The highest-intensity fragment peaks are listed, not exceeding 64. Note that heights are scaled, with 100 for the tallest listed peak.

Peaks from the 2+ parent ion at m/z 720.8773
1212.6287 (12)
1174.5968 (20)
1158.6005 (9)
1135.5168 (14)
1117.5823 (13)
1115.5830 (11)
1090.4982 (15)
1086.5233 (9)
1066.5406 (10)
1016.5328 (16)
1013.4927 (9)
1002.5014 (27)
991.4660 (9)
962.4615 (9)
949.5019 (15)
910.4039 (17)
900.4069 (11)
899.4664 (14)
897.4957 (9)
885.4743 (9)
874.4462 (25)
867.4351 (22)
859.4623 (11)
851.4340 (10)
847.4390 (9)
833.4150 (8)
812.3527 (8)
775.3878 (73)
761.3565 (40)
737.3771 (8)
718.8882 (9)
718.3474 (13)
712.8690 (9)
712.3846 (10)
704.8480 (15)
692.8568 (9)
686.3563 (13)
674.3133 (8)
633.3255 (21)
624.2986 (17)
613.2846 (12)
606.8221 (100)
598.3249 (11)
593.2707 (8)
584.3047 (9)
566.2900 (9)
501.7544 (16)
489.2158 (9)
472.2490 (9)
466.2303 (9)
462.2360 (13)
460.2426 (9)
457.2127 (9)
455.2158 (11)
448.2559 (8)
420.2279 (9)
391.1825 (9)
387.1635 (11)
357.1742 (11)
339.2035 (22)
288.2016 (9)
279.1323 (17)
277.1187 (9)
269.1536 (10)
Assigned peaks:
466.2303 y4
624.2986 y6 +TG
761.3565 y7 +H
874.4462 y8 +I
1002.5014 y9 +Q
501.7544 y9++
1115.5830 y10 +L
1212.6287 y11 +P
606.8221 y11++
339.2035 internal PLQ
Peptide call: DLPLQIHTGFGDK [near certain]
Molecular formula: C65H101N17O20 | Monoisotopic mass: 1439.7409 Da | Bonds covered: 7 of 12 | Precursor neutral mass: 1439.740 Da

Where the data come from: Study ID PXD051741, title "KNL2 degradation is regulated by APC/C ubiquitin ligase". This sample is of Arabidopsis thaliana origin. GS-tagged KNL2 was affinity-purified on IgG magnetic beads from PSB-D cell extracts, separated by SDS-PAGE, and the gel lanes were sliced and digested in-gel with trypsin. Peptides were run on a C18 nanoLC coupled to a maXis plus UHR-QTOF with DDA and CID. Experimental condition: extract: IgG bead affinity purification, in-gel tryptic digest. The digestion used trypsin. Data were collected on maXis.